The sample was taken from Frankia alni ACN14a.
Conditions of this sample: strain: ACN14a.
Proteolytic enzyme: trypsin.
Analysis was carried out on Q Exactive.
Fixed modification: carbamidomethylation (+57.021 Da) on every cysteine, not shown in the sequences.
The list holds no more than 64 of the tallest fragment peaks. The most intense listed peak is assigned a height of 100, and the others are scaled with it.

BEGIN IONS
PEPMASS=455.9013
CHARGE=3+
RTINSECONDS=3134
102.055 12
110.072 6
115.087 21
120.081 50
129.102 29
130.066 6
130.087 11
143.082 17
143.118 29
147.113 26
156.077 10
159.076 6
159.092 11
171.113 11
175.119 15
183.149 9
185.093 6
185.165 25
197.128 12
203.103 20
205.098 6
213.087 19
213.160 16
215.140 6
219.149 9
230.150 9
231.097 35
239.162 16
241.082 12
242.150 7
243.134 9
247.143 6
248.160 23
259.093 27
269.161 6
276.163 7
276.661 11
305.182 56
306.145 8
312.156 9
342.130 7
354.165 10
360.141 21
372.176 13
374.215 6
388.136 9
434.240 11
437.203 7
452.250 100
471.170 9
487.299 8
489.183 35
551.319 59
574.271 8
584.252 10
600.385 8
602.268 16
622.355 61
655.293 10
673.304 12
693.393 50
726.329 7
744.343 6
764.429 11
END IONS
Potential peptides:
1. TEEELAAAVFGTK, 99%
Mods: none
Molecular formula: C60H96N14O22
Calculated mass: 1364.6824 Da
Precursor mass error: -0.2 ppm
Backbone bonds with an ion: 11 of 12
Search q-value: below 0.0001
Species: Frankia alni
Stretches of unproven order: T1-E2
Peak assignments: immonium E = 102.055, internal-AA-CO = 115.087, immonium F = 120.081, y1-H2O = 129.102, y1-NH3 = 130.087, internal-AA = 143.082, internal-AV-CO = 143.118, y1 = 147.113, internal-GT = 159.076, internal-AV = 171.113, a2 = 203.103, internal-FG = 205.098, b2-H2O = 213.087, internal-EL-CO = 215.140, internal-VF-CO = 219.149, y2-H2O = 230.150, b2 = 231.097, internal-EE-H2O = 241.082, internal-AAV = 242.150, internal-EL = 243.134, internal-VF = 247.143, y2 = 248.160, internal-EE = 259.093, y5^2 = 276.163, y3 = 305.182, internal-FGT = 306.145, b3-H2O = 342.130, internal-EEL-H2O = 354.165, b3 = 360.141, internal-EEL = 372.176, internal-EEE = 388.136, y4-H2O = 434.240, y4 = 452.250, b4-H2O = 471.170, b4 = 489.183, y5 = 551.319, a5 = 574.271, b5-H2O = 584.252, b5 = 602.268, y6 = 622.355, b6-H2O = 655.293, b6 = 673.304, y7 = 693.393, b7-H2O = 726.329, b7 = 744.343, y8 = 764.429